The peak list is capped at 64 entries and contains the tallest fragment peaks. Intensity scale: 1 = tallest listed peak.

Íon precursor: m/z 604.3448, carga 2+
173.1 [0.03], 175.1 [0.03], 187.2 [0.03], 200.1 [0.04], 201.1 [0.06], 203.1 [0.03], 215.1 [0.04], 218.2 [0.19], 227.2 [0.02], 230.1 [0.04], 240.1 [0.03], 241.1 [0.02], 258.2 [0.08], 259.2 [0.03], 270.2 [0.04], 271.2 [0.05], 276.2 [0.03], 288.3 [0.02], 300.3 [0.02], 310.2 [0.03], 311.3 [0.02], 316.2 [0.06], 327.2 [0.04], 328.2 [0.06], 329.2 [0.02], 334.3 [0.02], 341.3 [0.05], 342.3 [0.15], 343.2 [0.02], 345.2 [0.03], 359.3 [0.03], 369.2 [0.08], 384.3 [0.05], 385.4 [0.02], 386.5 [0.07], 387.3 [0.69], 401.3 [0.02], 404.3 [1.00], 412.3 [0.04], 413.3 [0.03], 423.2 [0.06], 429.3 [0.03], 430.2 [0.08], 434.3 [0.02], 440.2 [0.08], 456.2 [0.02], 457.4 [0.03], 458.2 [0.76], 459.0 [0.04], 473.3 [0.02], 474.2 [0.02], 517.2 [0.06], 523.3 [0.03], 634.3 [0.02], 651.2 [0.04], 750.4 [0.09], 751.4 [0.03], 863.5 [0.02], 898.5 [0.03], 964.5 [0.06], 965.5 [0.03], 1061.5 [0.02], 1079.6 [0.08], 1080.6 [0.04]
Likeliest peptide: KDTIVQNVYK (highly likely, 90%)
Mods: none
Formula: C54H90N14O17
Share of listed intensity explained: 29%
Cleavages seen: 6 of 9
Precursor neutral mass: 1206.675 Da
Assignments: 310.2 -> y2, 327.2 -> b3-H2O, 328.2 -> b3-NH3, 345.2 -> b3, 430.2 -> a4, 440.2 -> b4-H2O, 458.2 -> b4, 523.3 -> y4, 750.4 -> y6, 751.4 -> y6 iso1, 863.5 -> y7, 898.5 -> b8, 964.5 -> y8, 965.5 -> y8 iso1, 1079.6 -> y9, 1080.6 -> y9 iso1

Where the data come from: Enzyme: trypsin. Fragmentation type: CID. The fragment scans are low resolution (about ±0.5 m/z).